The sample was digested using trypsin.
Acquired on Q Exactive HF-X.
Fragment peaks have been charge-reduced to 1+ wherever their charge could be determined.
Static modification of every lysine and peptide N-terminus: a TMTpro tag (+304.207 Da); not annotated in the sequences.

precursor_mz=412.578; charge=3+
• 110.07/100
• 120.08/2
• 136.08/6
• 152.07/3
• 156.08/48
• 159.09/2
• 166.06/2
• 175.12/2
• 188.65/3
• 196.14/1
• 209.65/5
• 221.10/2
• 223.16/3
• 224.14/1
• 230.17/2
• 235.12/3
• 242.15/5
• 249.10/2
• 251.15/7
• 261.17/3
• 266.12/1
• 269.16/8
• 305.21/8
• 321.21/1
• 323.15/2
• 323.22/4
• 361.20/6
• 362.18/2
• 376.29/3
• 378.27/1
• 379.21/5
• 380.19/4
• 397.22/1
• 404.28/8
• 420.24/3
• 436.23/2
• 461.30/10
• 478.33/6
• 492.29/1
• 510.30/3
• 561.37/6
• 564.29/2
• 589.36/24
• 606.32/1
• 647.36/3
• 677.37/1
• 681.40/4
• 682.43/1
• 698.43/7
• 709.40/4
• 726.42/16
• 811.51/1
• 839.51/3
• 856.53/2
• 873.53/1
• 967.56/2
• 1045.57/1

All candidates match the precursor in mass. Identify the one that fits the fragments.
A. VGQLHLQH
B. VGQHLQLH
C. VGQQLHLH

B fits best.

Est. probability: 99%
Matched peaks: 110.07: imm(H) | 156.08: y1 | 242.15: internal LQ | 251.15: y2-H2O | 266.12: internal QH | 269.16: y2 | 305.21: tag ion | 323.15: internal GQH | 376.29: a1 | 379.21: y3-H2O | 380.19: y3-NH3 | 397.22: y3 | 404.28: b1 | 436.23: internal GQHL | 461.30: b2 | 492.29: y4-H2O | 510.30: y4 | 561.37: a3 | 589.36: b3 | 647.36: y5 | 698.43: a4 | 709.40: b4-NH3 | 726.42: b4 | 811.51: a5 | 839.51: b5 | 967.56: b6